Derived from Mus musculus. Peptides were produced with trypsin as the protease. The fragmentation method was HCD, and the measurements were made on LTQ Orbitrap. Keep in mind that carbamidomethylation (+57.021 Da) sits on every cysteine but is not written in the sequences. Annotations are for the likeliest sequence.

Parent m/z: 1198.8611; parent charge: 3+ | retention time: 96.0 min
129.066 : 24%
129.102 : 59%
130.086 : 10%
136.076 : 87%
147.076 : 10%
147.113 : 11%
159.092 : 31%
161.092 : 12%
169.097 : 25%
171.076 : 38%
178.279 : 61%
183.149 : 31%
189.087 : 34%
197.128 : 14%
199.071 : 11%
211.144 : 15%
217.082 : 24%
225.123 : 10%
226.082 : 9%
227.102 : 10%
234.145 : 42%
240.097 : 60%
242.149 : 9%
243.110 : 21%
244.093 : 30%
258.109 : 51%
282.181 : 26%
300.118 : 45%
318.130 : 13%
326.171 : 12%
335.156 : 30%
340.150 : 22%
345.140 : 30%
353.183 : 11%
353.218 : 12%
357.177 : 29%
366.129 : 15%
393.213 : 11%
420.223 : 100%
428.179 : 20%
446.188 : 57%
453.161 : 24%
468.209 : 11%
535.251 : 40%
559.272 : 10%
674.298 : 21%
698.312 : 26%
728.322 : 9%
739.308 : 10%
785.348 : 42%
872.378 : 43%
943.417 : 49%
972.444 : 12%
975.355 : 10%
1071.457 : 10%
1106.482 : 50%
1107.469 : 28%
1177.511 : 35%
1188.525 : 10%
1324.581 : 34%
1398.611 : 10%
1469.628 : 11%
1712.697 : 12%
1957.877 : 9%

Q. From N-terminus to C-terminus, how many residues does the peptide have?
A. 31 amino acid residues.

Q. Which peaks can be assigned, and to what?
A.
147.113,y1 +K
234.145,y2 +S
420.223,y3 +W
535.251,y4 +D
698.312,y5 +Y
785.348,y6 +S
872.378,y7 +S
943.417,y8 +A
1106.482,y9 +Y
1177.511,y10 +A
1324.581,y11 +F
189.087,b2 +TS
318.130,b3 +E
446.188,b4 +Q
559.272,b5 +L
674.298,b6 +D
129.102,y1-H2O
130.086,y1-NH3
171.076,b2-H2O
300.118,b3-H2O
428.179,b4-H2O
161.092,a2
183.149,int. PI-CO
199.071,int. SE-H2O
211.144,int. PI
217.082,int. SE
240.097,int. EQ-H2O
242.149,int. QL
244.093,int. DQ
258.109,int. EQ
282.181,int. PIA
345.140,int. SEQ
353.218,int. PIAA
357.177,int. QLD
366.129,int. SYD
453.161,int. SSYD
136.076,Y immonium
159.092,W immonium

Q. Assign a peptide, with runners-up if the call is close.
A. TSEQLDQPIAACCFNHNGNIFAYASSYDWSK, 0.99

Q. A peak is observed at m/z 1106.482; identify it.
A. You are looking at y9 at m/z 1106.482, which corresponds to the last 9 residues (YASSYDWSK), charge 1+.